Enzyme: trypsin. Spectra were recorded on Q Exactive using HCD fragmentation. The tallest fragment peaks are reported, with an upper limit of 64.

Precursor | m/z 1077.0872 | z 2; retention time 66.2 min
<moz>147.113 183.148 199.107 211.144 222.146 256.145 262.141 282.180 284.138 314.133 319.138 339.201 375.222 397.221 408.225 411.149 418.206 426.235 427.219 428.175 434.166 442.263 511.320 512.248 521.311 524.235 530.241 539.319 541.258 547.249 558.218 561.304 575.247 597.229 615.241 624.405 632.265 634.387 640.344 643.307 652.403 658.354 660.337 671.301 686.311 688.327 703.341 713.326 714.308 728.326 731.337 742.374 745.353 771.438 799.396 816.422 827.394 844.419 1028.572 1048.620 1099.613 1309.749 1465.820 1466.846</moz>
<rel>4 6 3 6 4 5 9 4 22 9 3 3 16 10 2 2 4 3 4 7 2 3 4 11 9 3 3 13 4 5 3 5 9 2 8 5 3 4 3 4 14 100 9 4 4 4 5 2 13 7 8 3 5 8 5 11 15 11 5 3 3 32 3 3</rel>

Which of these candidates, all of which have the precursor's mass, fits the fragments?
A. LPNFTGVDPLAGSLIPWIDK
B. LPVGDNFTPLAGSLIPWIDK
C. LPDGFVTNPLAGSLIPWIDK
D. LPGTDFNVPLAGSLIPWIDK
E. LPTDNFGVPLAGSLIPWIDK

E, which is LPTDNFGVPLAGSLIPWIDK.

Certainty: very high
Assigned peaks: 658.35 [y5], 1309.75 [y12], 284.14 [int PW], 375.22 [y3], 827.39 [b8-NH3], 539.32 [int PLAGSL], 512.25 [int PWID], 844.42 [b8], 816.42 [a8], 397.22 [int IPW], 314.13 [int PTD], 660.34 [a6], 262.14 [y2], 575.25 [int PTDNF], 771.44 [y6], 728.33 [b7-NH3], 428.18 [int PTDN], 183.15 [a2], 211.14 [b2], 1028.57 [y9], 256.15 [int PW-CO], 561.30 [y4], 745.35 [b7], 688.33 [b6], 427.22 [b4], 671.30 [b6-NH3], 282.18 [int PLA], 541.26 [b5], 147.11 [y1], 418.21 [int NFGV], 524.24 [b5-NH3], 426.24 [int PLAGS], 640.34 [y5-H2O], 339.20 [int PLAG], 1465.82 [y14], 199.11 [int PT], 1099.61 [y10], 632.27 [int PTDNFG], 319.14 [int NFG], 434.17 [int DNFG]